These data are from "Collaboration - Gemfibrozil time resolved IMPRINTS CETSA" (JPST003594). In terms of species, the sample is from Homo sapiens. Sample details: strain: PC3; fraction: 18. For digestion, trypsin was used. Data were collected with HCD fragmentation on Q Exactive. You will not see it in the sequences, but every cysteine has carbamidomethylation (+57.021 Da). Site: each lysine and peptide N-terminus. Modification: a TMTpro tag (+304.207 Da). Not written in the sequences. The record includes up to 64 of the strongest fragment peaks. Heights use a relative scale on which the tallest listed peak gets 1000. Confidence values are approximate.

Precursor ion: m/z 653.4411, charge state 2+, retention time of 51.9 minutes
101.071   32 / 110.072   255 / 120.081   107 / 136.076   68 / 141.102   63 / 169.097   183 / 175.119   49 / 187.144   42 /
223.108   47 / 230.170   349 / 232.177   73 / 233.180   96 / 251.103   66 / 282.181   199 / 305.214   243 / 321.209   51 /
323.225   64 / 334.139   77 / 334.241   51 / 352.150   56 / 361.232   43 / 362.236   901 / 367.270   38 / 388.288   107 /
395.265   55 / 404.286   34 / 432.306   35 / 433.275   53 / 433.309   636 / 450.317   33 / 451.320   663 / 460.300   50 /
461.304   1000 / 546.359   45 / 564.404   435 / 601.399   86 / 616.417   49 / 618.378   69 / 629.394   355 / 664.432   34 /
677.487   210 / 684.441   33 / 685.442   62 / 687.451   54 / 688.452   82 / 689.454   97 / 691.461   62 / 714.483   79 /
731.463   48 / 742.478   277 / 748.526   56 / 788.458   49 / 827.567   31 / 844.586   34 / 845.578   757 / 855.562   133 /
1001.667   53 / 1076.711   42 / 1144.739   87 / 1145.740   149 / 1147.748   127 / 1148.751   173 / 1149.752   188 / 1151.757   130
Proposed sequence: GVPAILK (confidence 99%)
Modified residues: only the fixed ones | Formula: C49[13C]14H110N10[15N]4O14 | Theoretical neutral mass: 1304.8677 Da | Matched intensity: 65% | Cleavages seen: 6 of 6 | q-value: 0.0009 | Precursor neutral mass: 1304.868 Da | Termini: one end was not made by the enzyme | Residues whose order the peaks leave open: none
Peak identities: 461.304 -> b2 | 362.236 -> b1 | 845.578 -> y5 | 451.320 -> y1 | 433.309 -> a2 | 564.404 -> y2 | 629.394 -> b4 | 742.478 -> b5 | 305.214 -> intact tag | 677.487 -> y3 | 282.181 -> internal PAI | 169.097 -> internal PA | 855.562 -> b6 | 601.399 -> a4 | 714.483 -> a5 | 141.102 -> internal PA-CO | 748.526 -> y4 | 395.265 -> internal PAIL | 334.241 -> a1 | 827.567 -> a6